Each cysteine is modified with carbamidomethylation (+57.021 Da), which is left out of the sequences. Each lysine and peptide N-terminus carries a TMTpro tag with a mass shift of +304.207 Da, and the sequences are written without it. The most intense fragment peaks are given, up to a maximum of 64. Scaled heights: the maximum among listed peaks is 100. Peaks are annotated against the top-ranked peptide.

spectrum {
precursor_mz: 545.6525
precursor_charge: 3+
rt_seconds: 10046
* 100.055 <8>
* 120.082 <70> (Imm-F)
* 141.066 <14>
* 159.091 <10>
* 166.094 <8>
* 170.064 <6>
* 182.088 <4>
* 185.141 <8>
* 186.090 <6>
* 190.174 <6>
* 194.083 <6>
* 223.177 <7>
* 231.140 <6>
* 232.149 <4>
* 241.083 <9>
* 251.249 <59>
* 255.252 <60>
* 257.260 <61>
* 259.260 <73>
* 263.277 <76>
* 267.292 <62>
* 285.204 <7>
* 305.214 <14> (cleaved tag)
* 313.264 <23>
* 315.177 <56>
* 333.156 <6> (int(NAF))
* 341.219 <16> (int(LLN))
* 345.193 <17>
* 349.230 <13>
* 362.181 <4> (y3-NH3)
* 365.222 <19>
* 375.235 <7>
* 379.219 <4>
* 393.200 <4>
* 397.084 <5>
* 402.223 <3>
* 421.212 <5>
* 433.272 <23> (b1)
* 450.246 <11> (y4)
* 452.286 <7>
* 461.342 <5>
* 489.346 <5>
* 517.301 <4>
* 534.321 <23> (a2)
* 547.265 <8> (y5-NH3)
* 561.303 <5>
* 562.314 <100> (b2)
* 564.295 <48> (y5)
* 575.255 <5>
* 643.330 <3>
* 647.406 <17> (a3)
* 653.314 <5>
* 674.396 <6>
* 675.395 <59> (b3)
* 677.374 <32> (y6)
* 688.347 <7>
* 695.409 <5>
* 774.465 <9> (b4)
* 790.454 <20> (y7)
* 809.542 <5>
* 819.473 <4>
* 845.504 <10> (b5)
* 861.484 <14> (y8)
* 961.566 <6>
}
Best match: QEIVALLNAFGR
Certainty: high
Also possible: none in contention
PTMs: only the fixed ones | Elemental formula: C68[13C]7H124N18[15N]2O20 | Calculated monoisotopic mass: 1633.9476 Da | Backbone bonds with an ion: 8 of 11 | Source protein: ERO1-like protein beta isoform X1 (Ero1b, A0A8C2N4H7) | Protein positions: 437-448 | Taxon: Cricetulus griseus | Precursor neutral mass: 1633.936 Da | Order not fixed by the main ion series: A9-R12

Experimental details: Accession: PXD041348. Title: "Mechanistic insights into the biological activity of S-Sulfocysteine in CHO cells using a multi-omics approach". Species of origin: Cricetulus griseus. Recorded for this sample: run type: fraction series; strain: CHO-K1 GS; material: cells; extract: tryptic peptides, high pH reversed-phase fraction; fraction: fraction 4. Peptides were generated by digestion with trypsin. Data acquired on timsTOF Pro.